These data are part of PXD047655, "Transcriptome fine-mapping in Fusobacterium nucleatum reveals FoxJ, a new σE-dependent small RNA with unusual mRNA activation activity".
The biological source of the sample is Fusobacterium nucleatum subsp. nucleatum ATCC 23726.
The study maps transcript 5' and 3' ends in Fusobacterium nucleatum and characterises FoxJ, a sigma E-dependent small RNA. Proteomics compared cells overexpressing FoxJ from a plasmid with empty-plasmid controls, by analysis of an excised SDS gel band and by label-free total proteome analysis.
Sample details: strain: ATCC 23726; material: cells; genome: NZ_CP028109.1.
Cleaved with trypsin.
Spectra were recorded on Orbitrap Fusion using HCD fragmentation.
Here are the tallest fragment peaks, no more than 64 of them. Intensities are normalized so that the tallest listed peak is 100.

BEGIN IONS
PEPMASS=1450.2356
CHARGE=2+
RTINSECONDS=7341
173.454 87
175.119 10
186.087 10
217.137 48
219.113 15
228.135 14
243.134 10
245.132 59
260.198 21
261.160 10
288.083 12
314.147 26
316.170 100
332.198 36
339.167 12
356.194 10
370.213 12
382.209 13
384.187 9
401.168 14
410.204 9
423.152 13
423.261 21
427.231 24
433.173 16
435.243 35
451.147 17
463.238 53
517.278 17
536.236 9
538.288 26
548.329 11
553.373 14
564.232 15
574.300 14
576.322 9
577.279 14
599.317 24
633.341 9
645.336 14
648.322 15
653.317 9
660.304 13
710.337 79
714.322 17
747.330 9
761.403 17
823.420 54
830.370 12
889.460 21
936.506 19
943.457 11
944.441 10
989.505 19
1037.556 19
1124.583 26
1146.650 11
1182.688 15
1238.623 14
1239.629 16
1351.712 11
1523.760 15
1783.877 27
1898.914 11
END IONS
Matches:
1) MIAFIGGAQINPYGDLNSTIIGDDYIK, probability 99%
PTMs: none
Molecular formula: C131H203N31O41S
Share of listed intensity explained: 69%
Bond coverage: 20 of 26
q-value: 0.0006
Source protein: Glutaconate CoA-transferase subunit B (gctB, D5RC24)
Location: 103-129
Taxon: Fusobacterium nucleatum
Residues whose order the peaks leave open: M1-I2, G7-A8, I10-N11, P12-Y13, G14-D15, I26-K27
Peak assignments: 186.087 internal GGA, 217.137 a2+, 219.113 internal AF, 228.135 internal IN, 245.132 b2+, 260.198 y2+, 261.160 internal FI, 288.083 internal GDD, 314.147 internal GGAQ, 316.170 b3+, 332.198 internal IAF, 356.194 internal QIN, 401.168 internal IGDD, 423.261 y3+, 427.231 internal AQIN, 433.173 internal PYGD, 435.243 a4+, 451.147 internal GDDY, 463.238 b4+, 538.288 y4+, 548.329 a5+, 576.322 b5+, 633.341 b6+, 653.317 y5+, 660.304 internal PYGDLN, 710.337 y6+, 761.403 b8+, 823.420 y7+, 889.460 b9+, 936.506 y8+, 1037.556 y9+, 1124.583 y10+, 1238.623 y11+, 1239.629 y11+ iso1, 1351.712 y12+, 1523.760 y14+, 1783.877 y16+